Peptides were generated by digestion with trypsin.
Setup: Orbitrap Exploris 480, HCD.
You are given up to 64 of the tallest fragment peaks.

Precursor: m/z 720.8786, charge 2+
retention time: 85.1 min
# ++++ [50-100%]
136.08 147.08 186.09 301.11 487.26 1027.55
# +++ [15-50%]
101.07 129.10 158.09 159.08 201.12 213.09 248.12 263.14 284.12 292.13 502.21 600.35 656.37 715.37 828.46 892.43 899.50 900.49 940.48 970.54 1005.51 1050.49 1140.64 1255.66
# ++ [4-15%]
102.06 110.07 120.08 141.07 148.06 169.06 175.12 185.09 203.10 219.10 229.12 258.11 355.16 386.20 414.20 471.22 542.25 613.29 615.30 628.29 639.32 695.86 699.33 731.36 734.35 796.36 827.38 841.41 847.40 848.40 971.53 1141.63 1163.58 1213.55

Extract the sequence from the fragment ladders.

Converting the precursor at m/z 720.8786 (2+) to neutral mass gives 1439.743 Da.

Starting from water plus a proton (19.018), the y series reads from the C-terminus:
y1 175.12: +156.10 = R
y(n) 487.26: +312.14 = an unresolved gap
y(n) 600.35: +113.09 = L/I
y(n) 715.37: +115.02 = D
y(n) 828.46: +113.09 = L/I
y(n) 899.50: +71.04 = A
y(n) 970.54: +71.04 = A
y(n) 1027.55: +57.01 = G
y(n) 1140.64: +113.09 = L/I
y(n) 1255.66: +115.02 = D
Mass difference, last y ion to MH+: 185.09 = a gap that could be A + N, or G + Q

The b ions, taken from the N-terminus, build up from a proton (1.007):
b2 186.09: +185.08 = a gap that could be A + N, or G + Q
b3 301.11: +115.02 = D
b4 414.20: +113.09 = L/I
b5 471.22: +57.02 = G
b6 542.25: +71.03 = A
b7 613.29: +71.04 = A
b9 841.41: +228.12 = a gap that could be D + L/I, or E + V

The steps fix [185.08]DLGAALDL[312.14]R, where a mass stands for residues that they leave open. L = Leu or Ile.

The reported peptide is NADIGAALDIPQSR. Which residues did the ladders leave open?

The gap of 185.08 is NA, calculated 185.080.
The gap of 312.14 is PQS, calculated 312.143.
Its calculated mass is 1439.737 Da, and the precursor gives 1439.743.

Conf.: high, 99%
Explained peaks: y1 (175.12), y4 (487.26), y5 (600.35), y6 (715.37), y7 (828.46), y8 (899.50), y9 (970.54), y10 (1027.55), y11 (1140.64), y12 (1255.66), b2 (186.09), b3 (301.11), b4 (414.20), b5 (471.22), b6 (542.25), b7 (613.29), b9 (841.41), b2-NH3 (169.06), a2 (158.09), a4 (386.20), immonium Q (101.07)
Probably mixed in: LDEAQAAQLPDAAE, charge 2, m/z 721.34; its peaks: y1 (148.06), y2 (219.10), b2 (229.12), y5 (502.21), y6 (615.30), b6 (628.29), b7 (699.33), b8 (827.38), b9 (940.48)